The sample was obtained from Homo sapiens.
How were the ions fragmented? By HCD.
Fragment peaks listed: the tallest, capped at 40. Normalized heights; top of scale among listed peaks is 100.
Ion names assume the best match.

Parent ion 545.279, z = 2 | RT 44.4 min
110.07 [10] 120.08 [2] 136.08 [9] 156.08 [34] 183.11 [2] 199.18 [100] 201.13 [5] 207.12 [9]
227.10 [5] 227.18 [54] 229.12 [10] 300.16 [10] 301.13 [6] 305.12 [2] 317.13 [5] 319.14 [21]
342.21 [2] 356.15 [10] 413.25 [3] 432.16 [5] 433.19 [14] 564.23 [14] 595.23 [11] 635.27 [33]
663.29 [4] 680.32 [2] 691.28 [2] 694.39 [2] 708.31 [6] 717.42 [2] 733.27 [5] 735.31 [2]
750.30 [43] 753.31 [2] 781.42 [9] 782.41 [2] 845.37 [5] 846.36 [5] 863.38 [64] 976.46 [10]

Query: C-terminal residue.
Histidine [H].

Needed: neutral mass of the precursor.
1088.543 Da, calculated as (m/z − 1.00728) × 2.

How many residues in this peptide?
Length: 9 residues.

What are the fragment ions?
199.18 = a2 | 863.38 = y7 | 227.18 = b2 | 750.30 = y6 | 156.08 = y1 | 635.27 = y5 | 319.14 = y2 | 564.23 = y4 | 433.19 = y3 | 976.46 = y8 | 229.12 = internal-LD | 110.07 = H immonium | 300.16 = internal-LDA | 136.08 = Y immonium | 301.13 = y2-H2O | 317.13 = internal-AMN | 201.13 = internal-LD-CO | 733.27 = y6-NH3 | 846.36 = y7-NH3 | 845.37 = y7-H2O | 432.16 = internal-DAMN | 413.25 = internal-LLDA | 342.21 = internal-LLD

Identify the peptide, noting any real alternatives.
LLLDAMNYH
Match probability: 99%

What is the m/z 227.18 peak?
The annotation at m/z 227.18 is b2, which stands for the first 2 residues (LL), charge 1+.

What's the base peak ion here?
That's a2 at m/z 199.18, in other words the first 2 residues (LL), charge 1+, minus CO.

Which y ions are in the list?
y1, y2, y3, y4, y5, y6, y7 and y8.

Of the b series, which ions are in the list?
b2.